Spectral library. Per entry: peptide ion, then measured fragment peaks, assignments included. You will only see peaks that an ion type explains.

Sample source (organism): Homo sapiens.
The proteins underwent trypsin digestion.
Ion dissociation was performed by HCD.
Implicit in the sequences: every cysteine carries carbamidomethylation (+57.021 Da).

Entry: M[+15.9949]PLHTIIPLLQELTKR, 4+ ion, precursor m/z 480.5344
110.0717=34 imm(H)
175.1190=84 y1
379.2153=23 y6-NH3++
404.2639=31 y3
431.2392=19 b4-CH4SO
444.2662=19 y7++
517.3465=55 y4
532.2877=20 b5-CH4SO
549.3375=69 y9++
578.2723=21 b5-H2O
596.2831=23 b5
645.3762=20 b6-CH4SO
646.3872=78 y5
709.3723=23 b6
757.4182=25 y6-NH3
774.4443=89 y6
887.5303=100 y7
1000.6094=33 y8
Reliability: very high